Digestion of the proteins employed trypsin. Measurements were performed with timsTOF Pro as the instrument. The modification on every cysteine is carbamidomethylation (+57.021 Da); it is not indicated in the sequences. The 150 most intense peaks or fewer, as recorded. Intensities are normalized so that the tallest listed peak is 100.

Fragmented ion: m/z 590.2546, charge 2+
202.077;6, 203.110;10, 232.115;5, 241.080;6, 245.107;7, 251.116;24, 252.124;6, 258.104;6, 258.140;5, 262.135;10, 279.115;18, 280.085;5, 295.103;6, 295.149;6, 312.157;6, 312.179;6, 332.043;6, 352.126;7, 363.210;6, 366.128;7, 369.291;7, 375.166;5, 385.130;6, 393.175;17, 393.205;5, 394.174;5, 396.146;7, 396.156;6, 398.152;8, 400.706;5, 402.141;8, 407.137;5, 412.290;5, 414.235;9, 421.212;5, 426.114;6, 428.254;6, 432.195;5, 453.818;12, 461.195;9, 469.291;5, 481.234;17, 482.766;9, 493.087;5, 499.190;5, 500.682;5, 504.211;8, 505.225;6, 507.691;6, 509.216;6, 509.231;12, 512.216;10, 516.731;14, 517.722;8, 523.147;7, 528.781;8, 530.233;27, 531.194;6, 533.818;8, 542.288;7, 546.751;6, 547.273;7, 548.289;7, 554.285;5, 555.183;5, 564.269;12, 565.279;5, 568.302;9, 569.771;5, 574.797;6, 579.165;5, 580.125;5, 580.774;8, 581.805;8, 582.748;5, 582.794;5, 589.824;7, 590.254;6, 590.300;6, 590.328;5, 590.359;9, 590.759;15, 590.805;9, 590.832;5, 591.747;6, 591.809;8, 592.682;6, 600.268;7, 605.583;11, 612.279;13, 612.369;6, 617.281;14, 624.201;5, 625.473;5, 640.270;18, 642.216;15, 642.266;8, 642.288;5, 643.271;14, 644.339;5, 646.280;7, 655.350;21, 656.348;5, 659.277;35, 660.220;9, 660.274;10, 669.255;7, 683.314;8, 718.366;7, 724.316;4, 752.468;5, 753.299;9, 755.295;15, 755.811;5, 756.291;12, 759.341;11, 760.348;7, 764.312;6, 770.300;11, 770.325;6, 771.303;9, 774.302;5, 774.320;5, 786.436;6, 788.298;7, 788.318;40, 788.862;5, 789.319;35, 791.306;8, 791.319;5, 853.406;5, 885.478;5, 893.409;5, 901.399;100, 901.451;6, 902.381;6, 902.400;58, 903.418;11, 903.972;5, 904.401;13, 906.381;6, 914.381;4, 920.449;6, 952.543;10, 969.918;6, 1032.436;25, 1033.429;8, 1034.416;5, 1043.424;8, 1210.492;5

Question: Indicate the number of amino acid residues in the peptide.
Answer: Number of residues: 9.

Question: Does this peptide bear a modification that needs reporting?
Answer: Nope.

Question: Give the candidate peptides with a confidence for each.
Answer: FMLEEHMDK
Reliability: 99%

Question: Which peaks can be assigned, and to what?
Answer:
| m/z | ion |
|---|---|
| 901.399 | y7 |
| 902.400 | y7 iso1 |
| 788.318 | y6 |
| 789.319 | y6 iso1 |
| 659.277 | y5 |
| 530.233 | y4 |
| 1032.436 | y8 |
| 251.116 | a2 |
| 279.115 | b2 |
| 393.175 | y3 |
| 516.731 | y8(2+) |
| 509.231 | internal-LEEH |
| 770.300 | y6-18 |
| 262.135 | y2 |
| 512.216 | y4-18 |
| 771.303 | y6-18 iso1 |
| 396.146 | internal-EEH |
| 245.107 | y2-17 |
| 590.254 | p(2+) |
| 394.174 | b6(2+) |
| 375.166 | y3-18 |

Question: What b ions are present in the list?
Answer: b2 and b6.

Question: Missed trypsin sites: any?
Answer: No site was missed.